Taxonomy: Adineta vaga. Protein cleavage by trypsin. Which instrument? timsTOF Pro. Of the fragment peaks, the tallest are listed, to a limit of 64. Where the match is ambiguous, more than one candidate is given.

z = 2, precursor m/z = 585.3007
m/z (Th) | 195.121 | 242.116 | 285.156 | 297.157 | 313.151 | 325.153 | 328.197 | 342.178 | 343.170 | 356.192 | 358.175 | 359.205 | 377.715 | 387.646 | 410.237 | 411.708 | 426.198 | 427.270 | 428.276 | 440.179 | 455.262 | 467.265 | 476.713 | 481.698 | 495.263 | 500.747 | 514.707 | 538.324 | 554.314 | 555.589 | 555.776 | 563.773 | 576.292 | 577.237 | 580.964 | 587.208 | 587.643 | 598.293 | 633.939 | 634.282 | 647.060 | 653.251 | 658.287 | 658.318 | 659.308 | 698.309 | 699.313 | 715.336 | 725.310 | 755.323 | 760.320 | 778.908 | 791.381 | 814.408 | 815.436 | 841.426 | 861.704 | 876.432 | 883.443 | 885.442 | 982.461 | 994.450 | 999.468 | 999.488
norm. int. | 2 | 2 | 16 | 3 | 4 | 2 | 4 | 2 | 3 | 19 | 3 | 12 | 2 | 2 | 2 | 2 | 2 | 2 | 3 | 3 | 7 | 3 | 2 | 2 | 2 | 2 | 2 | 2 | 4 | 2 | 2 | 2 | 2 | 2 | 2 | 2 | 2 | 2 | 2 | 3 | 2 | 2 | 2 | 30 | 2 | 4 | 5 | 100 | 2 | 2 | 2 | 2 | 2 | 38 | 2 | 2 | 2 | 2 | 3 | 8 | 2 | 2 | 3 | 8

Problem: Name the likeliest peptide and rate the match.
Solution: AVNAVGPSDPSR
Est. probability: 99%
Close rivals: nothing close

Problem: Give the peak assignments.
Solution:
ion	m/z
y7	715.336
y8	814.408
y6	658.318
b4	356.192
b3	285.156
y3	359.205
y9	885.442
y10	999.488
b5	455.262
a4	328.197
y7-17	698.309
y7^2	358.175
y3-17	342.178
a5	427.270
b6-17	495.263
y10-17	982.461
internal GPS	242.116
p-18^2	576.292

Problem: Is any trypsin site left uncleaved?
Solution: The peptide contains none.

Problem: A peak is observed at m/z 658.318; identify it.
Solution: m/z 658.318 is y6: the last 6 residues (PSDPSR), charge 1+.

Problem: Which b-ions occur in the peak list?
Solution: b3, b4 and b5.

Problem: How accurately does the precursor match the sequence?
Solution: Theoretical m/z = 585.2991, thus error = +2.7 ppm.